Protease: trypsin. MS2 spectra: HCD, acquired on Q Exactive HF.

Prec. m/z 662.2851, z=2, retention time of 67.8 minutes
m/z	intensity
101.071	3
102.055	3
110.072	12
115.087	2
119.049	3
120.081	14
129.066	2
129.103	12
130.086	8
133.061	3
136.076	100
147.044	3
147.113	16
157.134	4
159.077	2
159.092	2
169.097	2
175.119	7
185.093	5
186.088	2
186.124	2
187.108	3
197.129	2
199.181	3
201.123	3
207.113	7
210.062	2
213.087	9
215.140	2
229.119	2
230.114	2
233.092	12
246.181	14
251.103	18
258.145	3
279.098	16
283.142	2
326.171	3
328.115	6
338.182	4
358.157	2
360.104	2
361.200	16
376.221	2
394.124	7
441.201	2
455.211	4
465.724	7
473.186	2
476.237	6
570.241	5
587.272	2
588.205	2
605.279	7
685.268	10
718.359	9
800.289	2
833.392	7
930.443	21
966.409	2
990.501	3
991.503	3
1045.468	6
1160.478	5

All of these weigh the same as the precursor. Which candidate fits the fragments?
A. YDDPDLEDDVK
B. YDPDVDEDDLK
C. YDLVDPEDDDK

A
A count of matched b and y ions gives 11 for A, 5 for B and 4 for C.

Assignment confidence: very strong
Fragment assignments: y1 (147.113), y2 (246.181), y4 (476.237), y5 (605.279), y6 (718.359), y7 (833.392), y8 (930.443), y8²⁺ (465.724), y9 (1045.468), b2 (279.098), b3 (394.124), y1-H2O (129.103), y1-NH3 (130.086), y5-H2O (587.272), a2 (251.103), int DP-CO (185.093), int DL-CO (201.123), int DP (213.087), int DL (229.119), int PDL (326.171), int DDP (328.115), int EDD (360.104), int DPDL (441.201), int PDLE (455.211), int DLED (473.186), int PDLED (570.241), int PDLEDD (685.268), imm(E) (102.055), imm(Y) (136.076)